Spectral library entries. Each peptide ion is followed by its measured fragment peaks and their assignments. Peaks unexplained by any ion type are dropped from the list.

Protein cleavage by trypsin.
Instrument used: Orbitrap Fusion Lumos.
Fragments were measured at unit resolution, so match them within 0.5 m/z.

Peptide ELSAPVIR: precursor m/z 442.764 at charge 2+
175.18 (int. 0.042) [y1]
215.22 (int. 0.236) [a2]
225.21 (int. 0.048) [b2-H2O]
242.88 (int. 0.309) [y4++]
278.38 (int. 0.023) [y5++]
288.25 (int. 0.036) [y2]
312.23 (int. 0.137) [b3-H2O]
383.22 (int. 0.024) [b4-H2O]
387.34 (int. 0.057) [y3]
467.38 (int. 0.068) [y4-NH3]
484.39 (int. 1.000) [y4]
555.38 (int. 0.173) [y5]
624.39 (int. 0.022) [y6-H2O]
642.45 (int. 0.942) [y6]
755.53 (int. 0.028) [y7]
Estimated probability: 99%

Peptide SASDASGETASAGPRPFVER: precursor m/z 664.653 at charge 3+
159.15 (int. 0.044) [b2]
175.24 (int. 0.024) [y1]
246.17 (int. 0.021) [b3]
343.23 (int. 0.039) [b4-H2O]
361.27 (int. 0.032) [b4]
414.25 (int. 0.030) [b5-H2O]
432.27 (int. 0.022) [b5]
514.84 (int. 0.025) [y9++]
593.97 (int. 0.043) [y11++]
629.52 (int. 0.025) [y5-H2O]
644.60 (int. 0.232) [y12++]
647.52 (int. 0.037) [y5]
659.00 (int. 0.053) [prec-H2O+++]
709.21 (int. 0.140) [y13++]
728.57 (int. 0.029) [y14-H2O++]
737.69 (int. 0.656) [y14++]
781.19 (int. 1.000) [y15++]
816.71 (int. 0.542) [y16++]
874.19 (int. 0.329) [y17++]
908.71 (int. 0.083) [y18-H2O++]
917.73 (int. 0.622) [y18++]
940.53 (int. 0.032) [y8-NH3]
Estimated probability: 99%

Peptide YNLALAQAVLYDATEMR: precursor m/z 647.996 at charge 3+
278.19 (int. 0.058) [b2]
391.26 (int. 0.062) [b3]
435.26 (int. 0.053) [y3]
462.27 (int. 0.071) [b4]
536.32 (int. 0.100) [y4]
575.34 (int. 0.077) [b5]
607.39 (int. 0.209) [y5]
629.39 (int. 0.090) [b6-NH3]
722.34 (int. 0.370) [y6]
757.44 (int. 1.000) [b7-NH3]
774.44 (int. 0.111) [b7]
828.48 (int. 0.104) [b8-NH3]
845.53 (int. 0.228) [b8]
868.43 (int. 0.163) [y7-NH3]
885.44 (int. 0.516) [y7]
927.56 (int. 0.070) [b9-NH3]
944.52 (int. 0.118) [b9]
998.51 (int. 0.564) [y8]
1097.56 (int. 0.142) [y9]
1168.63 (int. 0.077) [y10]
Estimated probability: 99%

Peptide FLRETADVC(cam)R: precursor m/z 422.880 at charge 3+
175.07 (int. 0.157) [y1]
335.12 (int. 0.319) [y2]
434.19 (int. 0.424) [y3]
504.00 (int. 0.578) [y8++]
546.36 (int. 0.095) [b4]
549.29 (int. 1.000) [y4]
551.45 (int. 0.401) [y9-H2O++]
560.47 (int. 0.958) [y9++]
620.36 (int. 0.260) [y5]
647.34 (int. 0.315) [b5]
718.44 (int. 0.169) [b6]
833.41 (int. 0.350) [b7]
Estimated probability: 99%

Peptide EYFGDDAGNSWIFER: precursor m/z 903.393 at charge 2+
175.19 (int. 0.067) [y1]
265.24 (int. 0.252) [a2]
293.19 (int. 0.142) [b2]
304.28 (int. 0.063) [y2]
422.27 (int. 0.066) [b3-H2O]
451.38 (int. 0.265) [y3]
564.40 (int. 0.180) [y4]
709.40 (int. 0.066) [b6-H2O]
750.49 (int. 0.196) [y5]
757.56 (int. 0.049) [y13++]
837.54 (int. 0.313) [y6]
933.52 (int. 0.068) [y7-H2O]
951.57 (int. 0.224) [y7]
991.60 (int. 0.101) [y8-NH3]
1008.59 (int. 0.817) [y8]
1038.57 (int. 0.059) [b10-H2O]
1062.59 (int. 0.084) [y9-NH3]
1079.64 (int. 0.583) [y9]
1176.64 (int. 0.097) [y10-H2O]
1194.65 (int. 0.482) [y10]
1291.69 (int. 0.067) [y11-H2O]
1309.65 (int. 0.299) [y11]
1348.68 (int. 0.106) [y12-H2O]
1366.66 (int. 1.000) [y12]
1495.75 (int. 0.053) [y13-H2O]
1513.74 (int. 0.465) [y13]
Estimated probability: 99%

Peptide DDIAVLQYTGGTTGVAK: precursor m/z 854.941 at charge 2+
316.24 (int. 0.065) [a3]
344.21 (int. 0.451) [b3]
374.31 (int. 0.078) [y4]
415.20 (int. 0.578) [b4]
416.08 (int. 0.072) [b4 isotope]
475.31 (int. 0.088) [y5]
486.31 (int. 0.099) [a5]
514.31 (int. 0.293) [b5]
627.30 (int. 0.106) [b6]
633.38 (int. 0.097) [y7]
690.42 (int. 0.302) [y8]
691.53 (int. 0.051) [y8 isotope]
737.53 (int. 0.066) [b7-H2O]
791.48 (int. 0.520) [y9]
936.52 (int. 0.094) [y10-H2O]
954.53 (int. 0.736) [y10]
1064.58 (int. 0.104) [y11-H2O]
1065.59 (int. 0.389) [y11-NH3]
1082.57 (int. 0.564) [y11]
1177.72 (int. 0.099) [y12-H2O]
1195.67 (int. 1.000) [y12]
1276.63 (int. 0.052) [y13-H2O]
1294.76 (int. 0.230) [y13]
1365.81 (int. 0.145) [y14]
Estimated probability: 99%